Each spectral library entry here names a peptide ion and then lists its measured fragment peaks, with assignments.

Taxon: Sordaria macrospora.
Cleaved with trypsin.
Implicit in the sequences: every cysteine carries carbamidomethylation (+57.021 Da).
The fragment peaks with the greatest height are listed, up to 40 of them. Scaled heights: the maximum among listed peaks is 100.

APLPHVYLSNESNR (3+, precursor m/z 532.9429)
110.068 27
120.081 12
129.102 16
136.075 48 immonium Y
141.102 28 a(2)
169.097 30 b(2)
171.112 17
175.119 21 y(1)
183.149 28 int. PL-28
211.144 11 int. PL
223.155 20
235.119 73 int. PH
237.134 14 int. HV
251.150 34
317.175 16
333.183 23
376.193 39 y(3)
445.253 24 int. PLPH
497.250 12 int. PHVY
505.236 30 y(4)
516.292 15 b(5)
544.324 19 int. PLPHV
609.796 15 y(10)^2
610.331 13 int. PHVYL
615.365 16 b(6)
619.273 31 y(5)
619.360 72
679.375 16
689.284 18 y(6)-17
706.310 100 y(6)
707.387 30 int. PLPHVY
762.364 12
778.423 16 b(7)
779.367 23
817.455 12
819.394 41 y(7)
965.434 17 y(8)-17
982.458 85 y(8)
1081.527 46 y(9)
1315.637 45 y(11)
Probability correct: 99%

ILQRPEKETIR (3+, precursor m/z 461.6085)
110.071 1
129.103 8
171.149 5
175.119 6 y(1)
199.144 2
199.180 18 a(2)
218.150 4
227.175 3 b(2)
268.140 3
285.167 2 int. QR
288.202 1 y(2)
389.251 4 y(3)
398.251 3 int. LQR
399.270 2
423.913 2 y(10)^3
493.286 3
514.796 5 y(8)^2
518.295 5 y(4)
561.798 2
570.313 4 y(9)-17^2
617.848 2
626.361 3 y(10)-18^2
626.855 6 y(10)-17^2
635.367 72 y(10)^2
639.357 2
646.386 4 y(5)
752.449 1
768.417 3
872.482 12 y(7)
985.570 6
1112.625 2
1138.615 19
1156.643 100 y(9)
Probability correct: 99%

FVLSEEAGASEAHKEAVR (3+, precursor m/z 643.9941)
175.119 9 y(1)
183.112 5 int. LS-18
201.123 7 int. LS
217.082 8 int. SE
219.149 100 a(2)
247.144 53 b(2)
312.154 5
345.225 12 y(3)
346.126 5 int. SEE
474.262 10 y(4)
578.300 5
602.362 14 y(5)
613.319 10 y(12)^2
613.817 20
669.334 4 y(13)-17^2
678.339 7
739.420 17 y(6)
742.356 4 y(14)^2
742.863 15
777.369 5 y(15)-17^2
786.378 32
810.454 19 y(7)
833.906 6 y(16)-17^2
842.419 14 y(16)^2
842.922 53
884.497 11
939.504 8 y(8)
940.495 7
1026.528 26 y(9)
1097.559 12 y(10)
1154.603 42 y(11)
1225.644 9 y(12)
1226.638 11 y(12) isotope
1336.658 11 y(13)-18
1354.680 25 y(13)
1355.665 5
1465.697 5 y(14)-18
1466.700 7 y(14)-17
1570.744 53 y(15)
1665.802 5 y(16)-18
Probability correct: 99%